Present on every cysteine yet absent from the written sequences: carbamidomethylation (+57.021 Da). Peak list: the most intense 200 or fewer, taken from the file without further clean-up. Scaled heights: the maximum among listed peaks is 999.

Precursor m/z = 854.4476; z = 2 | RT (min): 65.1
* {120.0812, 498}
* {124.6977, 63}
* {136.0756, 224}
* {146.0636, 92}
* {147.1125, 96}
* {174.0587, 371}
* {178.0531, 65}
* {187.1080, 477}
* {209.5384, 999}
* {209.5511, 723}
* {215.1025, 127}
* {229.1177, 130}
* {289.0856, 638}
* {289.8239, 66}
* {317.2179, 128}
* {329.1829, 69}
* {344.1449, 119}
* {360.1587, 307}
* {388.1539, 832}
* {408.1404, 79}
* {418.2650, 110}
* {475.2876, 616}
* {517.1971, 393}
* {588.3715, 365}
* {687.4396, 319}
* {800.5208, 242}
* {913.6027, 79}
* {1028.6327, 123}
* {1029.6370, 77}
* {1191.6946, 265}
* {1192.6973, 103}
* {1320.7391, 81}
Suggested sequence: [Acetyl]-MDVEYDIIVLGTGLK
How sure: confident
Other contenders: none in contention
Modified residues: acetylation on the N-terminus | Formula: C77H126N16O25S | Calculated mass: 1706.8801 Da | Explained intensity: 73% | Backbone bonds with an ion: 13 of 14 | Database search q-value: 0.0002 | Stretches of unproven order: G13-L14
Fragment ions: 147.11 y1; 317.22 y3; 418.27 y4; 475.29 y5; 588.37 y6; 687.44 y7; 800.52 y8; 913.60 y9; 1028.63 y10; 1191.69 y11; 1320.74 y12; 174.06 b1; 289.09 b2; 388.15 b3; 517.20 b4; 146.06 a1; 360.16 a3; 187.11 internal DV-CO; 215.10 internal DV; 229.12 internal VE; 329.18 internal LGTG; 344.14 internal DVE; 408.14 internal EYD; 136.08 imm. Y; 1029.64 y10+i; 1192.70 y11+i

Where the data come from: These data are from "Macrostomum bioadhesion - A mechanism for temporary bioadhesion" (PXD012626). The sample was sourced from Macrostomum lignano. Conditions of this sample: strain: DV1; material: tail tissue; extract: deglycosylated. Digestion: trypsin. Acquired on Q Exactive with HCD.